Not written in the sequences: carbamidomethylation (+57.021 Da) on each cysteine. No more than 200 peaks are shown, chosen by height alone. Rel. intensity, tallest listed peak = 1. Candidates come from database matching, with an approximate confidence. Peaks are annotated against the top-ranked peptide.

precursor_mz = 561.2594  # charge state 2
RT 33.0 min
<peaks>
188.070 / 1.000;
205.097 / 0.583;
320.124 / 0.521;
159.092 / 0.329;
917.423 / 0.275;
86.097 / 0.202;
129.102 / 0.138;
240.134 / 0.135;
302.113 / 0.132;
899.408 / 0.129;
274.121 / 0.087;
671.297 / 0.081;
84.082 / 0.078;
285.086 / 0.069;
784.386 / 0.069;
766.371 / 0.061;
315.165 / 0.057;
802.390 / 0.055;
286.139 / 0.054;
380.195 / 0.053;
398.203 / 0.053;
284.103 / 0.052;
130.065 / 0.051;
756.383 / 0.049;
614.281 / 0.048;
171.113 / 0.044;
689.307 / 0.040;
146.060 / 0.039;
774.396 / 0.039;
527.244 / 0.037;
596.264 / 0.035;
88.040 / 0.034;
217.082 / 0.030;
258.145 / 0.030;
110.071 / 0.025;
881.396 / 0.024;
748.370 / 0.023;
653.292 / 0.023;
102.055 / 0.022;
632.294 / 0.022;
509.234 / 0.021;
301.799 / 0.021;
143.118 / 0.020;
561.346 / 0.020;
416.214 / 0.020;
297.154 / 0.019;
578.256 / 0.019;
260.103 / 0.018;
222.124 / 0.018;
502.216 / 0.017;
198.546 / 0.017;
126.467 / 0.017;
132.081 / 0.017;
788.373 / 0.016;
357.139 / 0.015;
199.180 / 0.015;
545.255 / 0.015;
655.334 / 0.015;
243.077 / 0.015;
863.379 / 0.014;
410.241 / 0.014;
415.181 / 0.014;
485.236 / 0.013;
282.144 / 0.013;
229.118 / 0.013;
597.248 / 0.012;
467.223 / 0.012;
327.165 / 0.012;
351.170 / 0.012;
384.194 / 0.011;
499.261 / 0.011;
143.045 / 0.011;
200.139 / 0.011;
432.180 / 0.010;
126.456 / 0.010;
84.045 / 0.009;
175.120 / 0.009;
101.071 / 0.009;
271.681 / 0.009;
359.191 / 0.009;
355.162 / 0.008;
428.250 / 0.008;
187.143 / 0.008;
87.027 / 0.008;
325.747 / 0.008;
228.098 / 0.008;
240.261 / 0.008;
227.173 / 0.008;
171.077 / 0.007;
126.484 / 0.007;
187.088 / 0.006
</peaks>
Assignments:
205.097 y1+ +W
320.124 y2+ +D
258.145 b2+ +EK
315.165 b3+ +G
416.214 b4+ +T
632.294 b6+ +SE
689.307 b7+ +G
802.390 b8+ +L
917.423 b9+ +D
187.088 y1-H2O+
302.113 y2-H2O+
240.134 b2-H2O+
297.154 b3-H2O+
398.203 b4-H2O+
485.236 b5-H2O+
614.281 b6-H2O+
671.297 b7-H2O+
784.386 b8-H2O+
899.408 b9-H2O+
102.055 a1+
774.396 a8+
143.118 GL-CO internal
171.113 GL internal
217.082 SE internal
229.118 LD internal
286.139 GLD internal
415.181 EGLD internal
84.045 imm(E-H2O)
84.082 imm(K-NH3)
86.097 imm(L/I)
88.040 imm(D)
159.092 imm(W)
Sequences that fit:
  EKGTSEGLDW, 99%
Theoretical neutral mass: 1120.5037 Da
Share of listed intensity explained: 58%
Protein match: Glutathione S-transferase (SMACR_02072, A0A8S8ZVH0)
Taxon: Sordaria macrospora
Neutral mass: 1120.504 Da

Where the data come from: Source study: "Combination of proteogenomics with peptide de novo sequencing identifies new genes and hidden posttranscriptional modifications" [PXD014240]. The sample material stems from Sordaria macrospora. Experimental condition: strain: R19027 (wild type); genotype: wild type; genome: PRJNA391581; material: mycelium; time: 7 days; medium: BMM liquid medium; method: trypsin digestion, pH 8. The enzyme used for digestion was trypsin.